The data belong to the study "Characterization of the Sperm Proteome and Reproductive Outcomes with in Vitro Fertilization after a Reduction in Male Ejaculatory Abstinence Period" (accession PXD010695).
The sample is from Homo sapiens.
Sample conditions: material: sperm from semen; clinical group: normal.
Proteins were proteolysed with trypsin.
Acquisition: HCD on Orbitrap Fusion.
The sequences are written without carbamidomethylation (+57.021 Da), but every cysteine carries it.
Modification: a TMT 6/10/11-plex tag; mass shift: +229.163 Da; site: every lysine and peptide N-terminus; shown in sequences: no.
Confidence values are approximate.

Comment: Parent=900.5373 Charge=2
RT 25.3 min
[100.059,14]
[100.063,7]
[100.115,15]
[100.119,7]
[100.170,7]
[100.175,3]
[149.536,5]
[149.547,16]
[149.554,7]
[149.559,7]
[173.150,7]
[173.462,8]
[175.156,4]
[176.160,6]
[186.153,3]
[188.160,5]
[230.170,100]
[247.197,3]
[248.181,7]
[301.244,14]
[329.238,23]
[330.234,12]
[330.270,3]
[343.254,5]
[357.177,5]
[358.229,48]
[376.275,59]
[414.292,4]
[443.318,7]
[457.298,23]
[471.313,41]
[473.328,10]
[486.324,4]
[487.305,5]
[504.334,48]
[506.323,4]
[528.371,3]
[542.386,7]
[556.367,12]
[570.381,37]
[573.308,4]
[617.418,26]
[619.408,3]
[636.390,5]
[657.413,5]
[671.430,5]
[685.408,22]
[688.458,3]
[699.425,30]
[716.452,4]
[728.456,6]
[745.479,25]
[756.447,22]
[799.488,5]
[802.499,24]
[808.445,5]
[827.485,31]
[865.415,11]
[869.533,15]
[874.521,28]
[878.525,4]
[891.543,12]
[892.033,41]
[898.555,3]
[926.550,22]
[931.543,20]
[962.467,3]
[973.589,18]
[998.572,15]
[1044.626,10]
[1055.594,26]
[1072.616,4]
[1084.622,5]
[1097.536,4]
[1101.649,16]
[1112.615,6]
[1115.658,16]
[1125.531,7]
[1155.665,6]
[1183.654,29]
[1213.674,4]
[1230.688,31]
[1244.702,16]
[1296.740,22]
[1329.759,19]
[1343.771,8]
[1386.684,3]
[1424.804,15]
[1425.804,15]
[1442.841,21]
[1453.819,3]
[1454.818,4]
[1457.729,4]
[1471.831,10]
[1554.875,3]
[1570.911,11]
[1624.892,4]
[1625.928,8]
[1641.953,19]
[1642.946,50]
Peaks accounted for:
230.170	whole tag
376.275	y1+
504.334	y2+
1183.654	b10+
617.418	y3+
1055.594	b8+
745.479	y5+
802.499	y6+
457.298	b2+
329.238	b1+
685.408	b4+
756.447	b5+
1296.740	b11+
931.543	y7+
1244.702	y10+
1115.658	y9+
1425.804	b12+ isotope
1424.804	b12+
869.533	b6+
998.572	b7+
301.244	a1+
556.367	b3+
1044.626	y8+
1471.831	y12+
1343.771	y11+
728.456	y5-NH3+
1112.615	b9+
1155.665	a10+
1084.622	a9+
487.305	y2-NH3+
657.413	a4+
671.430	y4-NH3+
357.177	int(QVE)
1454.818	y12-NH3+
486.324	y2-H2O+
1453.819	y12-H2O+
528.371	a3+
688.458	y4+
Potential peptides:
* VQVEAIEGGALQK, probability 0.99
Chemical formula: C74[13C]8H140N18[15N]2O24
Precursor mass error: +2.3 ppm
Matched intensity: 47%
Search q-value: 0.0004
Observed mass: 1799.060 Da